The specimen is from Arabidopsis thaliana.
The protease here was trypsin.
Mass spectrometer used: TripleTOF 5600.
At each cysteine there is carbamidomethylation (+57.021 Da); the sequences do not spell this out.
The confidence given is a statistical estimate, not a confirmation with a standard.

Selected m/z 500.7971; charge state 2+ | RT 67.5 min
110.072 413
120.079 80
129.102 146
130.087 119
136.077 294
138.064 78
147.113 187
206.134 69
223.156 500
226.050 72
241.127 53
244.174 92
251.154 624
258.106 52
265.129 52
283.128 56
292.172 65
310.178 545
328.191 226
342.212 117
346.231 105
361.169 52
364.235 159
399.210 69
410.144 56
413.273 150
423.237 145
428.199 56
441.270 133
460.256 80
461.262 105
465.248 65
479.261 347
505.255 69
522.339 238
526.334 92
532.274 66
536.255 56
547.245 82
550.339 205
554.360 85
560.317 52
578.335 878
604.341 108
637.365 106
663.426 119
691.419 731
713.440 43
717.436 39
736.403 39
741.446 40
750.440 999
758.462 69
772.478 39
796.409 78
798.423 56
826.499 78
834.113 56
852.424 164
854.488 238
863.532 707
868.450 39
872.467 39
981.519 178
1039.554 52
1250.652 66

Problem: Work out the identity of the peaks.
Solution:
immonium H 110.072
y1-H2O 129.102
y1-NH3 130.087
immonium Y 136.077
y1 147.113
a2 223.156
b2 251.154
y2 310.178
int LDV 328.191
b3-H2O 346.231
b3 364.235
b4-H2O 461.262
b4 479.261
y4 522.339
a5 550.339
b5-H2O 560.317
b5 578.335
y5 637.365
a6 663.426
b6 691.419
y6 750.440
b7 854.488
y7 863.532

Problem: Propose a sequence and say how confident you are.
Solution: HLLDVLYK (99%)